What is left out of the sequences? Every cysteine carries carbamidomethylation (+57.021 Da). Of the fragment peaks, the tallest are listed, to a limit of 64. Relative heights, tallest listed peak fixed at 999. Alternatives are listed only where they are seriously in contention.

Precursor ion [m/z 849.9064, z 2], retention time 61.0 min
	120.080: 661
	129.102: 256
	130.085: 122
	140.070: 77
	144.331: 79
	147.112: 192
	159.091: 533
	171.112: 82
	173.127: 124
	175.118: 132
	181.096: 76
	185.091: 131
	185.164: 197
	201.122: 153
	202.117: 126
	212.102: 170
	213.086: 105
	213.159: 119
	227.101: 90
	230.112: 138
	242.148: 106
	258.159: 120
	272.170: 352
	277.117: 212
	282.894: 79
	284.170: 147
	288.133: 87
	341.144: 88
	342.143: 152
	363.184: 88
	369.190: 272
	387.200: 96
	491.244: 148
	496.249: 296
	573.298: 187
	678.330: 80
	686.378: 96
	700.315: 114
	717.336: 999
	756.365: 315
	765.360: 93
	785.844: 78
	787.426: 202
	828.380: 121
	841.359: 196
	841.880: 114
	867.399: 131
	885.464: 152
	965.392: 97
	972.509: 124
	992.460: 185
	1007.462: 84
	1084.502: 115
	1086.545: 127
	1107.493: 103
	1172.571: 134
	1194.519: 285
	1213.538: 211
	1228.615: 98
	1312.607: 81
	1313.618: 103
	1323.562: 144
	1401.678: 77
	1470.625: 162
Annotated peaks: 129.102 (y1-H2O); 130.085 (y1-NH3); 147.112 (y1); 159.091 (W immonium); 173.127 (a2); 201.122 (b2); 284.170 (y2); 369.190 (b3-H2O); 387.200 (b3); 496.249 (y4); 756.365 (y6); 867.399 (y7-NH3); 1084.502 (y9); 1213.538 (y10); 1312.607 (y11); 1313.618 (y11 13C)
Interpretation: VTWVEAEQPYPDHK
Match confidence: very strong
Modified residues: none
Molecular formula: C78H111N19O24
Calculated mass: 1697.8049 Da
Precursor mass error: -3.9 ppm
Intensity explained: 29%
Protein: NACHT, LRR and PYD domains-containing protein 5-like (LOC115590254, A0A671TP04)
Another precursor seems to contribute: QTFESDFQPENTEK (2+), giving 230.112 (b2); 491.244 (y4); 717.336 (y6); 992.460 (y8); 1107.493 (y9); 1194.519 (y10); 1323.562 (y11); 1470.625 (y12)

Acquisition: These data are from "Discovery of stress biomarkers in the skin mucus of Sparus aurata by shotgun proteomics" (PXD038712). The sample material stems from Sparus aurata. Recorded for this sample: material: skin mucus; treatment: hypoxia. The enzyme used for digestion was trypsin. The instrument used was Q Exactive.